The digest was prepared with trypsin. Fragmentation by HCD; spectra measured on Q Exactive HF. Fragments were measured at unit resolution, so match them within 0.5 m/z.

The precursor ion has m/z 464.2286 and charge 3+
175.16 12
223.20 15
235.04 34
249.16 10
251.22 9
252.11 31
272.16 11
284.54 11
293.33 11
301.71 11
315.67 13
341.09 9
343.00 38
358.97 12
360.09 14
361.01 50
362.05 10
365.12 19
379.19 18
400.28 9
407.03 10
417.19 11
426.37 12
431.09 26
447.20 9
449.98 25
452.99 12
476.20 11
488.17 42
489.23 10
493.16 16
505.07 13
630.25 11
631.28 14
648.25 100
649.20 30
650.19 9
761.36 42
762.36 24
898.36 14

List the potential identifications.
  NHLQHLC(cam)AQNR, probability 0.99

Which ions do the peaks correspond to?
m/z 175.16: y1
m/z 235.04: b2-NH3
m/z 252.11: b2
m/z 315.67: b5²⁺
m/z 343.00: y8³⁺
m/z 365.12: b3
m/z 417.19: y3
m/z 426.37: y10³⁺
m/z 449.98: y7²⁺
m/z 476.20: b4-NH3
m/z 488.17: y4
m/z 489.23: y4+i
m/z 493.16: b4
m/z 630.25: b5
m/z 648.25: y5
m/z 649.20: y5+i
m/z 761.36: y6
m/z 762.36: y6+i
m/z 898.36: y7

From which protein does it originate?
FYVE, RhoGEF and PH domain-containing protein 6 (FGD6, Q6ZV73), residues 539 to 549.